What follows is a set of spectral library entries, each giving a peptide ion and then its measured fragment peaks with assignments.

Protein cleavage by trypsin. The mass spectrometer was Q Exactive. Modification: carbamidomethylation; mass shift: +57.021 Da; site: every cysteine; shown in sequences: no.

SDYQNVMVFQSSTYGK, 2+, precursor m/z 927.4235
101.072: 68 "immonium Q"
129.103: 61 "y1-H2O"
136.076: 978 "immonium Y"
181.096: 84
186.125: 63 "y2-H2O"
203.067: 52 "b2"
204.135: 223 "y2"
243.108: 85 "QN internal"
276.133: 46 "FQ internal"
292.128: 386 "YQ internal"
348.118: 51 "b3-H2O"
366.129: 177 "b3"
367.199: 232 "y3"
383.154: 54
406.170: 79 "YQN internal"
407.153: 50 "DYQ internal"
444.233: 46
454.036: 47
468.244: 177 "y4"
469.256: 239
476.178: 54 "b4-H2O"
494.192: 53 "b4"
505.239: 62 "YQNV internal"
555.280: 179 "y5"
563.202: 47
591.204: 97 "b5-NH3"
608.232: 80 "b5"
642.308: 443 "y6"
690.272: 98 "b6-NH3"
707.299: 229 "b6"
745.319: 82
753.348: 181 "y7-NH3"
770.365: 197 "y7"
909.448: 197
917.436: 728 "y8"
1016.499: 502 "y9"
1111.516: 59
1147.546: 999 "y10"
1246.616: 246 "y11"
1360.655: 306 "y12"
Confidence: confident, 99%

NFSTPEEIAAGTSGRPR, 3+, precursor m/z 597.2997
102.056: 56 "immonium E"
110.072: 101
120.081: 550 "immonium F"
129.102: 191
130.066: 120
136.076: 967
157.134: 111
159.077: 44
175.087: 100
175.119: 183 "y1"
185.129: 96
197.129: 41
202.086: 57
215.139: 41
217.098: 172
227.104: 110
232.142: 137
234.124: 703 "a2"
235.106: 42
242.150: 46
245.092: 93 "b2-NH3"
259.094: 104
262.118: 241 "b2"
265.118: 649
293.113: 576
306.658: 49
331.142: 129 "b3-H2O"
331.209: 55
356.146: 165 "PEE internal"
378.129: 49
383.206: 101
422.156: 336
432.256: 451
436.740: 53 "y9(2+)"
447.569: 49
493.283: 105 "y10(2+)"
531.328: 441
557.801: 193 "y11(2+)"
562.250: 41
594.295: 40
612.311: 415
622.325: 164 "y12(2+)"
642.357: 58
659.384: 628
670.850: 999 "y13(2+)"
683.349: 47
699.371: 49
721.373: 195 "y14(2+)"
742.874: 44
746.879: 91
755.880: 54 "y15-H2O(2+)"
764.889: 851 "y15(2+)"
772.469: 470
784.413: 40 "y8-NH3"
801.429: 45 "y8"
843.418: 173
855.440: 52 "y9-NH3"
872.466: 138 "y9"
883.486: 42
884.502: 43
901.509: 787
1012.520: 53
1030.553: 142
1063.548: 112
Confidence: confident, 99%